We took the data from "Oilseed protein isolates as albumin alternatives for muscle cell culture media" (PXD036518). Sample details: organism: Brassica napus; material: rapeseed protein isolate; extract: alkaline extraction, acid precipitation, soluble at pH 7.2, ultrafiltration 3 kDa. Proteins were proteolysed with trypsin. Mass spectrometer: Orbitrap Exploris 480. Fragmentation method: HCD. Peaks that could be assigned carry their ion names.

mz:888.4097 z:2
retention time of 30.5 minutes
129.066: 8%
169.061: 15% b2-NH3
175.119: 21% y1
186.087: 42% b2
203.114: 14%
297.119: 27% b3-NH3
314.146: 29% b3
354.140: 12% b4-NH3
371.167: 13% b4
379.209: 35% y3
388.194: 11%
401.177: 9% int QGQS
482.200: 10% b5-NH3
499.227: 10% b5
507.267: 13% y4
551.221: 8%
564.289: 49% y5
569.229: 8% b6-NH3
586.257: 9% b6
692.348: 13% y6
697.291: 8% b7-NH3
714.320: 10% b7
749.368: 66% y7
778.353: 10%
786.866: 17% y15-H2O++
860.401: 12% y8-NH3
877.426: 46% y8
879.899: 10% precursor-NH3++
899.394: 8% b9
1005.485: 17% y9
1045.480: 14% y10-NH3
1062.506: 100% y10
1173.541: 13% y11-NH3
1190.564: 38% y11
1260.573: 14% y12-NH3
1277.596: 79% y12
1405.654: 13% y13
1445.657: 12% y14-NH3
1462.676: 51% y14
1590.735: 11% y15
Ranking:
#1 GQQGQSQGQQGQGQGFR - 99%
Mods: none
Elemental formula: C70H110N28O27
Mass error: -2.6 ppm
Backbone bonds with an ion: 14 of 16
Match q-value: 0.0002
Observed mass: 1774.805 Da